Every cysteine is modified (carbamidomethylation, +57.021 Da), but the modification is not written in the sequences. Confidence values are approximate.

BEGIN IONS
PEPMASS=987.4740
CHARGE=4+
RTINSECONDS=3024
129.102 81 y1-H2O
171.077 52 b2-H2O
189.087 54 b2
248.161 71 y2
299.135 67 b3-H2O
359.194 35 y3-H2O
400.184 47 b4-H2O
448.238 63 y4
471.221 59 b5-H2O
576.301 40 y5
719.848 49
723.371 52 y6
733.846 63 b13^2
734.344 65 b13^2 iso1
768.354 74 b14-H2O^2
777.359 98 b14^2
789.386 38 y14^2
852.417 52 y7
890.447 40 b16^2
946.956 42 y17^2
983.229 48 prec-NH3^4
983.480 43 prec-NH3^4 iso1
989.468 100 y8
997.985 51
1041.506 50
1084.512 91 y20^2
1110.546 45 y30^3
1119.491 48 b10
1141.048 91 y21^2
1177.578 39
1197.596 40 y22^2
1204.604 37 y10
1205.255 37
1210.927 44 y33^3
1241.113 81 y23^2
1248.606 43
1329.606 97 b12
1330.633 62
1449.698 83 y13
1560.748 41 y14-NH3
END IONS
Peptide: STQTAEDKEEPLHSIISSTESVQGSTSKHEFQAETK
Certainty: almost certain, 99%
Modified residues: none
Molecular formula: C165H264N46O66
Share of listed intensity explained: 86%
Cleavages seen: 19 of 35
Organism: Homo sapiens
Observed mass: 3945.867 Da

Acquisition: organism=Homo sapiens. Fragmentation by HCD.